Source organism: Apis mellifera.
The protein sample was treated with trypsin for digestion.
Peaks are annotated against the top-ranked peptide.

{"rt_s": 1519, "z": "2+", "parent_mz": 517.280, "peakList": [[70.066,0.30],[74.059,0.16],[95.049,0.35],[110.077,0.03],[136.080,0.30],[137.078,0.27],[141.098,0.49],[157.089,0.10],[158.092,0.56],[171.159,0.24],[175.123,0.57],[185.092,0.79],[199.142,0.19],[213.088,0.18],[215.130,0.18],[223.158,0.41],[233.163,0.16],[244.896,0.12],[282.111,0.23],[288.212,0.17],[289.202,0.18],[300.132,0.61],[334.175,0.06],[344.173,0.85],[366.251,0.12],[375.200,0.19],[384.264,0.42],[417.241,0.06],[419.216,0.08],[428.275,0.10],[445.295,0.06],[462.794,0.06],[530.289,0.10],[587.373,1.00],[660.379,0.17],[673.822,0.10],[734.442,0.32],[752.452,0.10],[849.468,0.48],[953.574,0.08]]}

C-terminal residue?
It is arginine (R).

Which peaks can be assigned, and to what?
587.373 is y4; 185.092 is b2; 300.132 is b3; 175.123 is y1; 158.092 is y1-NH3; 849.468 is y6; 384.264 is y3-NH3; 734.442 is y5; 70.066 is imm(P); 282.111 is b3-H2O; 213.088 is int(PD); 288.212 is y2

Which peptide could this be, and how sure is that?
SPDFWILR (confidence 0.90)